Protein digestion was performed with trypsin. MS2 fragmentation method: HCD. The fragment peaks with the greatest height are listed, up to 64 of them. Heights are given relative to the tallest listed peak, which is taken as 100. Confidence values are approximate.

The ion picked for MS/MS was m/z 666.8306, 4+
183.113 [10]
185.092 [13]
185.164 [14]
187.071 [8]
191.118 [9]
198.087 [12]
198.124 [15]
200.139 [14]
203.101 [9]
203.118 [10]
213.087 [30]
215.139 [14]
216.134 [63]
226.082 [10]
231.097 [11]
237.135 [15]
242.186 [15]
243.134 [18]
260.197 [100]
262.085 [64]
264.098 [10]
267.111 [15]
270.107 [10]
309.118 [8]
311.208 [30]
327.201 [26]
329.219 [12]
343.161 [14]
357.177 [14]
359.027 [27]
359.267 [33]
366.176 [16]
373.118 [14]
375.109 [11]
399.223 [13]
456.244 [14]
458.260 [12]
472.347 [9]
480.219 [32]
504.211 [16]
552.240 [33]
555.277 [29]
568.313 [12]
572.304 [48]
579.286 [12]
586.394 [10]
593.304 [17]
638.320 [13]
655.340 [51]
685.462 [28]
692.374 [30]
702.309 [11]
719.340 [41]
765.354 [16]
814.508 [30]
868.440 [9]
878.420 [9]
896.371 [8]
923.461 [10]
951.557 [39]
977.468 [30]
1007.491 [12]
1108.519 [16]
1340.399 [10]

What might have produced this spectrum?
SKLENM(+15.99)FANM(+15.99)TEGEVHEVNIVLK
Probability correct: 99%

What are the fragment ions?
[(260.197, "y2"), (216.134, "b2"), (655.340, "b6-CH4SO"), (572.304, "b5"), (719.340, "b6"), (951.557, "y8"), (359.267, "y3"), (480.219, "int. HEVN"), (311.208, "b3-H2O"), (814.508, "y7"), (555.277, "b5-NH3"), (685.462, "y6"), (327.201, "int. VNI"), (366.176, "int. EVH"), (504.211, "int. LENM(+15.99)"), (198.124, "b2-H2O"), (242.186, "y2-H2O"), (343.161, "int. EVN"), (357.177, "int. LEN"), (456.244, "int. EVNI"), (458.260, "b4"), (329.219, "b3"), (702.309, "b6-NH3"), (586.394, "y5"), (472.347, "y4")]

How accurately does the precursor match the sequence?
Error -0.1 ppm vs. calculated m/z 666.8306.

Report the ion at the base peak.
For m/z 260.197, the assignment is y2: the last 2 residues (LK), charge 1+.